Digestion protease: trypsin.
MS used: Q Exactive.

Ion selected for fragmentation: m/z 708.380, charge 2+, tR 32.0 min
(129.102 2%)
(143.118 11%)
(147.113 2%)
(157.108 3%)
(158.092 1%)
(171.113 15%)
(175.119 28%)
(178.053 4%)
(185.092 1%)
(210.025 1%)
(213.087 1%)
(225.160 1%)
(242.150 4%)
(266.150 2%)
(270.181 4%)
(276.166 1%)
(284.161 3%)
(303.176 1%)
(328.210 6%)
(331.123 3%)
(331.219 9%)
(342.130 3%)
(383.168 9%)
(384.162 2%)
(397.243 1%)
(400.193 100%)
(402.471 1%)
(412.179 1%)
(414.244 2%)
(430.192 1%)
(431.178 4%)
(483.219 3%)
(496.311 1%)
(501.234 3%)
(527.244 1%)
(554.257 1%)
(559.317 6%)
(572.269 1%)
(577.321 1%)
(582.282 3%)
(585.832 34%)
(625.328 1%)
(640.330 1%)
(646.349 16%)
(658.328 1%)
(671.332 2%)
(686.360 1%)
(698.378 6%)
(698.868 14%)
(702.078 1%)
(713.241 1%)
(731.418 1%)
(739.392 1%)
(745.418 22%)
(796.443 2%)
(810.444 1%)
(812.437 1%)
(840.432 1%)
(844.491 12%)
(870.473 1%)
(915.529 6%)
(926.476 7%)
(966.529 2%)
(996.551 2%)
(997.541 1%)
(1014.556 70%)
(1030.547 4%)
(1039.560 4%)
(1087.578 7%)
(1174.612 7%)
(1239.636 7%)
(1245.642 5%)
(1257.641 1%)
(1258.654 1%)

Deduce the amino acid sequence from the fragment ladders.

The neutral mass is 1414.745 Da for the 2+ precursor at m/z 708.380.

y series | from C-terminus | start H2O + H+ (19.018):
y1 175.119: +156.101 = R
y2 276.166: +101.047 = T
y? 559.317: +283.151 = a gap that fits P + W (order open)
y? 646.349: +87.032 = S
y? 745.418: +99.069 = V
y? 844.491: +99.073 = V
y? 915.529: +71.038 = A
y? 1030.547: +115.018 = D
y? 1087.578: +57.031 = G
y? 1174.612: +87.034 = S
y? 1245.642: +71.030 = A
Last y ion to MH+: 170.11 = a gap that fits A + V, or G + L/I (order open)

From a start of one proton (1.007), the b ions read from the N-terminal end:
b2 171.113: +170.106 = a gap that fits A + V, or G + L/I (order open)
b3 242.150: +71.037 = A
b? 501.234: +259.084 = a gap that fits C(+57.02) + V, or M + Q (order open)
b? 572.269: +71.035 = A
b? 671.332: +99.063 = V

Reading, N- to C-terminus: {170.106}ASGDAVVS{283.151}TR (unresolved stretches are given as masses).

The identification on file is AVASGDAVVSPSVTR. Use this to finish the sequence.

AV weighs 170.106, for the gap of 170.106.
PSV weighs 283.153, for the gap of 283.151.
Total: 1414.742 Da calculated, 1414.745 Da from the precursor.

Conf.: confident
Identified fragments: 175.119 = y1, 745.418 = y7, 646.349 = y6, 171.113 = b2, 844.491 = y8, 143.118 = a2, 1174.612 = y12, 1087.578 = y11, 915.529 = y9, 559.317 = y5, 1245.642 = y13, 1030.547 = y10, 242.150 = b3, 270.181 = internal-AVV, 501.234 = b6, 483.219 = b6-H2O, 331.123 = internal-ASGD, 157.108 = y1-H2O, 284.161 = internal-VSP, 266.150 = internal-VSP-H2O, 671.332 = b8, 554.257 = b7-H2O, 158.092 = y1-NH3, 276.166 = y2, 572.269 = b7
Probably co-isolated: RAGDPSVLVAASDR/2 at m/z 707.38, with 400.193 = b4, 966.529 = b10, 1014.556 = y10, 1239.636 = b13, 1257.641 = y13